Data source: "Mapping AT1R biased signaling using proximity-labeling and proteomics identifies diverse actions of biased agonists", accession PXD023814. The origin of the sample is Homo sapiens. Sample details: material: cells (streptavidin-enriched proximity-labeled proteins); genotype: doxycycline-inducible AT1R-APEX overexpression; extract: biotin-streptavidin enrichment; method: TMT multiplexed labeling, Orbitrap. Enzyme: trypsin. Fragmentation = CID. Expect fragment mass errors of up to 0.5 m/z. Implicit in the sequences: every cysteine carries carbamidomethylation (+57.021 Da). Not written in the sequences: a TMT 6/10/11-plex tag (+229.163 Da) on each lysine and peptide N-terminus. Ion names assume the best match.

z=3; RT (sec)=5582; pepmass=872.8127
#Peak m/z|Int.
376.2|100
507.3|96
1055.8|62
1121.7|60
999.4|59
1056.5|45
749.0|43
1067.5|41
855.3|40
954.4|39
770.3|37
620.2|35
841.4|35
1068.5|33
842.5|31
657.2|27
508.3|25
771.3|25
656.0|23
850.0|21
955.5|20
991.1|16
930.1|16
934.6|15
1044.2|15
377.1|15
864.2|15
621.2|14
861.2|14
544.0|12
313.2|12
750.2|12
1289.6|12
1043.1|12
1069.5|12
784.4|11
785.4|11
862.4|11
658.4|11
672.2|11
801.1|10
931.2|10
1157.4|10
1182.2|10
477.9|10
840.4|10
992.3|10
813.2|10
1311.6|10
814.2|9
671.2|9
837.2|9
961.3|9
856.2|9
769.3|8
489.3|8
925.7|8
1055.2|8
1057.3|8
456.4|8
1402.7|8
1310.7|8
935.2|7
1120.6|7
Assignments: 376.2 = y1, 507.3 = y2, 1055.8 = b17^2, 999.4 = b16^2, 749.0 = b12^2, 1067.5 = b8, 954.4 = b7, 770.3 = b5, 620.2 = y3, 841.4 = b6, 1068.5 = b8+i, 657.2 = b4, 508.3 = y2+i, 656.0 = b10^2, 955.5 = b7+i, 934.6 = b15^2, 377.1 = y1+i, 621.2 = y3+i, 544.0 = b3, 658.4 = b4+i, 813.2 = b13^2, 1310.7 = b10, 1120.6 = y7
Sequences that fit: {"NEALIALLNEGEELEELMK": "99%"}
Chemical formula: C109[13C]8H196N24[15N]2O38S
Theoretical neutral mass: 2615.4134 Da
Mass error: +1.1 ppm
Explained intensity: 56%
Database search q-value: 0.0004
Source protein: Plastin-1 (PLS1, Q14651)
Protein's organism: Homo sapiens